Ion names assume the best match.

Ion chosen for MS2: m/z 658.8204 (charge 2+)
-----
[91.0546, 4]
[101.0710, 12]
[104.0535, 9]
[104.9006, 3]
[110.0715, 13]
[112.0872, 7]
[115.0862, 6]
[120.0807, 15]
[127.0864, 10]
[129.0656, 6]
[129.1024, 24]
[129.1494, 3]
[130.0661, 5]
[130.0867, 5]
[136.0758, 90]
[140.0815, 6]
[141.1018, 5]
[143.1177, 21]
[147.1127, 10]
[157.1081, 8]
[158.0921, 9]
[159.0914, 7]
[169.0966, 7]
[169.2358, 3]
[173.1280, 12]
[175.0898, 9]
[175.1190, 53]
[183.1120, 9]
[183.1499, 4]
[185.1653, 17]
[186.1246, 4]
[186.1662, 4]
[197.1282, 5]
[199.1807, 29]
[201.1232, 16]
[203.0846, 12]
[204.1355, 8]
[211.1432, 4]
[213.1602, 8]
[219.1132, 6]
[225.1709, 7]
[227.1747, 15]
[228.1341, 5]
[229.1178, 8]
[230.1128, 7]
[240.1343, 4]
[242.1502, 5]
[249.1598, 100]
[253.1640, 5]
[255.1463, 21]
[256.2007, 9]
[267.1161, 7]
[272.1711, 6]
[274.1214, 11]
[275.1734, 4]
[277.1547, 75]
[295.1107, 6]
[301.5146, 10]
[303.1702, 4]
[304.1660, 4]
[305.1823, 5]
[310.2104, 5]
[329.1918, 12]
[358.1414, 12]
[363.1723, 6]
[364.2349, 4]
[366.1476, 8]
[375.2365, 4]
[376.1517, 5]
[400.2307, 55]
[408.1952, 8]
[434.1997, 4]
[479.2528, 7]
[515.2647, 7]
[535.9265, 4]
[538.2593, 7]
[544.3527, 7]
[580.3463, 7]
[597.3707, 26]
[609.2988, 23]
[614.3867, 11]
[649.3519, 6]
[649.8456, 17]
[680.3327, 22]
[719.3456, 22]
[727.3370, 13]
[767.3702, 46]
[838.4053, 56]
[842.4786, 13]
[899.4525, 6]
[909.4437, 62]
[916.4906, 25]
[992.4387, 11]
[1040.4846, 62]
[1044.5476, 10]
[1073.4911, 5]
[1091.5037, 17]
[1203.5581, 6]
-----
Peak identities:
immonium M	104.0535
immonium R-NH3	112.0872
immonium F	120.0807
immonium Y	136.0758
y1-H2O	157.1081
y1-NH3	158.0921
internal-MA-CO	175.0898
y1	175.1190
internal-MA	203.0846
internal-AAS	230.1128
a2	249.1598
internal-YM-CO	267.1161
internal-MAA	274.1214
b2	277.1547
internal-YM	295.1107
internal-YMA	366.1476
b3	408.1952
y3-NH3	434.1997
y4	538.2593
y5	609.2988
y6	680.3327
y7	767.3702
y8	838.4053
y9	909.4437
y10	1040.4846
Top hit: LYMAASAASFER (prob. 0.99)
Modified residues: none
Precursor mass error: +2.4 ppm
Share of listed intensity explained: 50%
Backbone bonds with an ion: 8 of 11
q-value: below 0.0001
Neutral mass: 1315.626 Da
Order not shown by the fragments: L1-Y2, S9-E11

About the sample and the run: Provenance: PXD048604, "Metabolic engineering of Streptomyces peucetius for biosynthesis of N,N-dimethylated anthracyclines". The specimen is from Streptomyces peucetius subsp. caesius. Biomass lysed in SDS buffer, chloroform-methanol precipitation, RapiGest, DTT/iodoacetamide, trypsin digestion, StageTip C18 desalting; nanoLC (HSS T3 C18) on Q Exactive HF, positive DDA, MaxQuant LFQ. The protease here was trypsin. Tandem mass spectra were obtained on Q Exactive HF by means of HCD fragmentation.